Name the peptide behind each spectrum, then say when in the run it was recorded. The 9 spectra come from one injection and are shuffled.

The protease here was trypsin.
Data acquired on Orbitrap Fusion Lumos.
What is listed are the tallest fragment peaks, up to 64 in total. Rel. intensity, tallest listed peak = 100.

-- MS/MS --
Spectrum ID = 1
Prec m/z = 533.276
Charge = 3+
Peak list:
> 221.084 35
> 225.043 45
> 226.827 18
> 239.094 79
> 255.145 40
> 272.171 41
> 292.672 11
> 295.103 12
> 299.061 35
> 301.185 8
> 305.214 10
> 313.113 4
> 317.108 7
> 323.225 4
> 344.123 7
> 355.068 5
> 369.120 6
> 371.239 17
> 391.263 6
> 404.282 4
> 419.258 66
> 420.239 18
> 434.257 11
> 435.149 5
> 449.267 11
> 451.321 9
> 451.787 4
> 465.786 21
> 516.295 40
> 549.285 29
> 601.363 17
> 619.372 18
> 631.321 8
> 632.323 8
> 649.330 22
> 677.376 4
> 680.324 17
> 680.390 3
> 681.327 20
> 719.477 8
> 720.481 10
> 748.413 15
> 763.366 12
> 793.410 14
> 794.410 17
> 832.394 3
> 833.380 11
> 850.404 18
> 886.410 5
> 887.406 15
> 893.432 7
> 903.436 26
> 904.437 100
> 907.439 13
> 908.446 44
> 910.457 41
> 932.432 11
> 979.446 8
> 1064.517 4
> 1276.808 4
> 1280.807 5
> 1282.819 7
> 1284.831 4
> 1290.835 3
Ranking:
1. (+304.21)-NLSESNDYVPR	firm, 99%
Peaks accounted for:
- y2-NH3, 255.145
- y2, 272.171
- cleaved tag, 305.214
- internal-SND, 317.108
- y3, 371.239
- a1, 391.263
- b1, 419.258
- y4-H2O, 516.295
- b3-H2O, 601.363
- b3, 619.372
- y5-H2O, 631.321
- y5, 649.330
- b4, 748.413
- y6, 763.366
- y7-H2O, 832.394
- y7-NH3, 833.380
- y7, 850.404
- y8, 979.446
- b7, 1064.517
RT: 49.8 min

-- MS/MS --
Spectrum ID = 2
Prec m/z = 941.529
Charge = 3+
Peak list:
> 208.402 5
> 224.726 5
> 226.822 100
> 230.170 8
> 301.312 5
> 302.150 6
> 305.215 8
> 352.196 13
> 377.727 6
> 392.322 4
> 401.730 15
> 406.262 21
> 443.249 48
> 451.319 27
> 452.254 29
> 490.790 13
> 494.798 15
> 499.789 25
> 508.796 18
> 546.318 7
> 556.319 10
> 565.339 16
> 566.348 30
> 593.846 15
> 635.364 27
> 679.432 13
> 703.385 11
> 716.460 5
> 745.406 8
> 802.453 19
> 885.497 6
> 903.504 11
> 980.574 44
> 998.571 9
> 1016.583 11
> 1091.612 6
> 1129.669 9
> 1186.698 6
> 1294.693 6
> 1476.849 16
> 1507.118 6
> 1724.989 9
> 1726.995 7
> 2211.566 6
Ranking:
1. (+304.21)-NHFVTILGTIQGEQPGFIN(+0.98)K(+304.21)	firm, 99%
Peaks accounted for:
- internal-PGF, 302.150
- cleaved tag, 305.215
- b3++, 352.196
- b4++, 401.730
- b5-H2O++, 443.249
- y1, 451.319
- b5++, 452.254
- y6++, 490.790
- b6-H2O++, 499.789
- b6++, 508.796
- b2, 556.319
- b7++, 565.339
- y2, 566.348
- b8++, 593.846
- b9-H2O++, 635.364
- y3, 679.432
- b3, 703.385
- b4, 802.453
- b5-H2O, 885.497
- b5, 903.504
- y6, 980.574
- b6-H2O, 998.571
- b6, 1016.583
- y7-NH3, 1091.612
- b7, 1129.669
- b8, 1186.698
- y9, 1294.693
RT: 84.2 min

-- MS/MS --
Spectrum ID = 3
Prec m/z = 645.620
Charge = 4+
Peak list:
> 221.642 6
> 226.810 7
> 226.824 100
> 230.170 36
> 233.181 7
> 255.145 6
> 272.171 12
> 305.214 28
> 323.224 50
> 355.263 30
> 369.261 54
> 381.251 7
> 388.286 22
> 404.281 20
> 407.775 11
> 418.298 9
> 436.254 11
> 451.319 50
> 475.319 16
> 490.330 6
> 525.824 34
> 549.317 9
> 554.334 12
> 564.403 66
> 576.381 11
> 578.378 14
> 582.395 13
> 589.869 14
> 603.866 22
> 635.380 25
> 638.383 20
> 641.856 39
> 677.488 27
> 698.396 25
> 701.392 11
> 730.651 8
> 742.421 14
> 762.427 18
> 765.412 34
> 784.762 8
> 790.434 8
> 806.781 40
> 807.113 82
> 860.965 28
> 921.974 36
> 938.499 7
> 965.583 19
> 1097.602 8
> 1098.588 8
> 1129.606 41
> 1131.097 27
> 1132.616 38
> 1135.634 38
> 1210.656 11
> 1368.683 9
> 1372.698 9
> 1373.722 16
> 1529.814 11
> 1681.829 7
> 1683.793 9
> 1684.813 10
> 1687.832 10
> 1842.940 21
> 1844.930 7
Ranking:
1. (+304.21)-K(+304.21)PTN(+0.98)GVYNMGFGK(+304.21)PR	firm, 98%
Peaks accounted for:
- y2-NH3, 255.145
- y2, 272.171
- cleaved tag, 305.214
- b1++, 369.261
- y4++, 381.251
- b4++, 525.824
- b5++, 554.334
- b6++, 603.866
- b8++, 742.421
- y11++, 765.412
- y14++, 921.974
- b12++, 938.499
- y6, 965.583
- y8, 1210.656
- y9, 1373.722
- y11, 1529.814
- y14, 1842.940
RT: 60.7 min

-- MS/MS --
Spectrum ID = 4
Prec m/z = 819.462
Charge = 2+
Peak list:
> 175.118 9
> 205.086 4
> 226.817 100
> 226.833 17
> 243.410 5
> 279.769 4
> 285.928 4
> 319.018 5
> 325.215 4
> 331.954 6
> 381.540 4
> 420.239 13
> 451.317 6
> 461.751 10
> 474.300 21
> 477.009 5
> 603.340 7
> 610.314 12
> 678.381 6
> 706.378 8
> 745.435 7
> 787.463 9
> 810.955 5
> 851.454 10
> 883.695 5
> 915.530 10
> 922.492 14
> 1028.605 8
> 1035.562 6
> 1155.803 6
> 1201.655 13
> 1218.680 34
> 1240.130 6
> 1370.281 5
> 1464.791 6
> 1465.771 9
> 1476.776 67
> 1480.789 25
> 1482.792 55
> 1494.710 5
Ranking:
1. (+304.21)-DW(+3.99)LQAIESVIR	good, 90%
Peaks accounted for:
- y1, 175.118
- b1, 420.239
- y4, 474.300
- y5, 603.340
- b2, 610.314
- y7, 787.463
- b4, 851.454
- b5, 922.492
- y9, 1028.605
- y10-NH3, 1201.655
- y10, 1218.680
RT: 91.5 min

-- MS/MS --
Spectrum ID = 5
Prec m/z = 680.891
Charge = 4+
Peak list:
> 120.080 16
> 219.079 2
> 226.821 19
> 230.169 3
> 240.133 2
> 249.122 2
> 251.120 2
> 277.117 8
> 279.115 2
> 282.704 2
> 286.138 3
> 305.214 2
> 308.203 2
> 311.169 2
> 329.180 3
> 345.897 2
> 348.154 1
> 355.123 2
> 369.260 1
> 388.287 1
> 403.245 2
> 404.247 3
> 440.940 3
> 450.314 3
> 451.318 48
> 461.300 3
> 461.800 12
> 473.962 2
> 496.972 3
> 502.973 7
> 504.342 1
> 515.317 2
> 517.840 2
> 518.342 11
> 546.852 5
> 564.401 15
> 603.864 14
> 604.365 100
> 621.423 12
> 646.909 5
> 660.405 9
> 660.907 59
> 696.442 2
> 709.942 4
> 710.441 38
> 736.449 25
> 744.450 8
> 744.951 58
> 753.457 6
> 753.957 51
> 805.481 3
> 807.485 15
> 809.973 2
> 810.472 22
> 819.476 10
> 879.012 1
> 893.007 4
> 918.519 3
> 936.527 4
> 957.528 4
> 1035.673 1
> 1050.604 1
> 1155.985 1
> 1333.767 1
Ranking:
1. (+304.21)-K(+304.21)NAIGDIVSMFEAN(+0.98)GLK(+304.21)	firm, 99%
Peaks accounted for:
- Imm-F, 120.080
- internal-SM, 219.079
- internal-FE-CO, 249.122
- internal-MF-CO, 251.120
- internal-FE, 277.117
- internal-MF, 279.115
- y2++, 282.704
- internal-IGD, 286.138
- cleaved tag, 305.214
- internal-FEA, 348.154
- b1++, 369.260
- y5++, 404.247
- y1, 451.318
- b3++, 461.800
- b4++, 518.342
- b5++, 546.852
- y2, 564.401
- b6++, 604.365
- y3, 621.423
- b7++, 660.907
- b8++, 710.441
- y4, 736.449
- b9-H2O++, 744.951
- b9++, 753.957
- y5, 807.485
- b10-H2O++, 810.472
- b10++, 819.476
- b11++, 893.007
- y6-H2O, 918.519
- y6, 936.527
- b12++, 957.528
- b4, 1035.673
RT: 91.1 min

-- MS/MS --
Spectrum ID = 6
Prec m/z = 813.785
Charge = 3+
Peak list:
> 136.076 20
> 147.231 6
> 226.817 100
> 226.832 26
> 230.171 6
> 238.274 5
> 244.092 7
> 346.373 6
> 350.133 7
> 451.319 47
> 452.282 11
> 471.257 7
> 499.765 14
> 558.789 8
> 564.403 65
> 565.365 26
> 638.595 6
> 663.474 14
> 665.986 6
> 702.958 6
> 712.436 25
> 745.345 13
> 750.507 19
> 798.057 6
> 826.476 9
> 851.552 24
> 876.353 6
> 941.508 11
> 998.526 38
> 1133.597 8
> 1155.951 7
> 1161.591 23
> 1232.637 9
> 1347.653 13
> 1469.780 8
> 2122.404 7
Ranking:
1. (+304.21)-FLFNN(+0.98)GYADQITSVLK(+304.21)	firm, 99%
Peaks accounted for:
- Imm-Y, 136.076
- internal-DQ, 244.092
- internal-YAD, 350.133
- y1, 451.319
- b1, 452.282
- y2, 564.403
- b2, 565.365
- y3, 663.474
- b3, 712.436
- y4, 750.507
- b4, 826.476
- y5, 851.552
- b5, 941.508
- b6, 998.526
- a7, 1133.597
- b7, 1161.591
- b8, 1232.637
- b9, 1347.653
RT: 90.5 min

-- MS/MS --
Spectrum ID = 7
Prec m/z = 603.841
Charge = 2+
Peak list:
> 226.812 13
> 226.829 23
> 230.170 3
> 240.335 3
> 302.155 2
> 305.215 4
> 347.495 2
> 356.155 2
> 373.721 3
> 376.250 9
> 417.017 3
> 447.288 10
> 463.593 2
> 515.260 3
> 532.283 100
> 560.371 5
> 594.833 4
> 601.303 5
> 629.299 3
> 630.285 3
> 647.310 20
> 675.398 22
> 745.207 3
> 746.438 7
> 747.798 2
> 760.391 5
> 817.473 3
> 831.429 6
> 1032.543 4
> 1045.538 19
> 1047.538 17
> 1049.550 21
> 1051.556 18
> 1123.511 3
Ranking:
1. (+304.21)-AALN(+0.98)AAQSR	firm, 99%
Peaks accounted for:
- cleaved tag, 305.215
- b1, 376.250
- b2, 447.288
- y5-NH3, 515.260
- y5, 532.283
- b3, 560.371
- precursor-H2O++, 594.833
- y6-H2O, 629.299
- y6-NH3, 630.285
- y6, 647.310
- b4, 675.398
- b5, 746.438
- y7, 760.391
- b6, 817.473
- y8, 831.429
RT: 34.2 min

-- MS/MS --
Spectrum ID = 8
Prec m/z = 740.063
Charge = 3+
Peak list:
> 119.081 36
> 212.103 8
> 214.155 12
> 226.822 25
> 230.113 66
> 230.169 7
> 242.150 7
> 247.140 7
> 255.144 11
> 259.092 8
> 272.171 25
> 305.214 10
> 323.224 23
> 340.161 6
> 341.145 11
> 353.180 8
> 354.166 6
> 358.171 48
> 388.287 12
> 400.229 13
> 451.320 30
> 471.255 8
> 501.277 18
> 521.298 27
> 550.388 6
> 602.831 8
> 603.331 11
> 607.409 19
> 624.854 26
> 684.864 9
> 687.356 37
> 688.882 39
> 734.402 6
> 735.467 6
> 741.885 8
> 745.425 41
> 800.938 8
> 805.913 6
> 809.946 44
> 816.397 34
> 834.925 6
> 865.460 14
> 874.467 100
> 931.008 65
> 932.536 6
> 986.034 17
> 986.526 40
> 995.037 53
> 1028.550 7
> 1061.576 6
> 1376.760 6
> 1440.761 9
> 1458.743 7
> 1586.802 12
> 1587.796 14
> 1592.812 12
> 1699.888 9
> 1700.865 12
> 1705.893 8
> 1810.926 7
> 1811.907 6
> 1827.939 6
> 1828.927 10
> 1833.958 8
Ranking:
1. TQQIEELQK(+304.21)EWTQPR	firm, 99%
Peaks accounted for:
- b2-H2O, 212.103
- internal-QI-CO, 214.155
- b2, 230.113
- internal-QI, 242.150
- y2-NH3, 255.144
- internal-EE, 259.092
- y2, 272.171
- cleaved tag, 305.214
- b3-H2O, 340.161
- b3-NH3, 341.145
- b3, 358.171
- y3, 400.229
- b4, 471.255
- y4, 501.277
- y7++, 624.854
- y5, 687.356
- y8++, 688.882
- y9++, 745.425
- y10-H2O++, 800.938
- y10++, 809.946
- y6, 816.397
- y11-H2O++, 865.460
- y11++, 874.467
- y12++, 931.008
- y13-H2O++, 986.034
- y13-NH3++, 986.526
- y13++, 995.037
- y8, 1376.760
- b11-H2O, 1699.888
- b11-NH3, 1700.865
RT: 59.2 min

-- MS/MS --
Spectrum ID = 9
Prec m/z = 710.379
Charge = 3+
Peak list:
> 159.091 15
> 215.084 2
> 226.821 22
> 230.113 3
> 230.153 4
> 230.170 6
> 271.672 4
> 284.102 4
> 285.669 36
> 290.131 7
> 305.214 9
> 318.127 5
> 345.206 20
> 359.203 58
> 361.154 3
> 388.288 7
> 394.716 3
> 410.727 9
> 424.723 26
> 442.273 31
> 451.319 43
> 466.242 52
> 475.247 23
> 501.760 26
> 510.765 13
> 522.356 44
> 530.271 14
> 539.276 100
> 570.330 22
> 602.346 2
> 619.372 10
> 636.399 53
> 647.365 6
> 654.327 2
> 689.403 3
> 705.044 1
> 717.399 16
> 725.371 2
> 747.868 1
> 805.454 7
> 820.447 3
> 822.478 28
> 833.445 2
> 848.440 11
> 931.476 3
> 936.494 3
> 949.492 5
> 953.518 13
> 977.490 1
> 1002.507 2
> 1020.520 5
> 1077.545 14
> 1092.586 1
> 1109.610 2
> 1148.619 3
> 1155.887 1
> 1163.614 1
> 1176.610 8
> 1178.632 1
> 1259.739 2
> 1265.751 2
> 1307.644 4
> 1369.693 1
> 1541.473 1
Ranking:
1. (+304.21)-HQFMTAGVMWNAK(+304.21)	firm, 99%
Peaks accounted for:
- Imm-W, 159.091
- internal-TAG, 230.113
- b2++, 285.669
- internal-MW-CO, 290.131
- cleaved tag, 305.214
- internal-MW, 318.127
- b3++, 359.203
- internal-MTAG, 361.154
- b4++, 424.723
- b1, 442.273
- y1, 451.319
- b5-H2O++, 466.242
- b5++, 475.247
- b6-H2O++, 501.760
- b6++, 510.765
- y2, 522.356
- b7-H2O++, 530.271
- b7++, 539.276
- b2, 570.330
- y3-NH3, 619.372
- y3, 636.399
- b9++, 654.327
- a3, 689.403
- b3, 717.399
- y4-NH3, 805.454
- a4, 820.447
- y4, 822.478
- b4, 848.440
- b5-H2O, 931.476
- y5-NH3, 936.494
- b5, 949.492
- y5, 953.518
- b6-H2O, 1002.507
- b6, 1020.520
- b7, 1077.545
- y7-NH3, 1092.586
- y7, 1109.610
- a8, 1148.619
- y8-NH3, 1163.614
- b8, 1176.610
- b9, 1307.644
RT: 70.2 min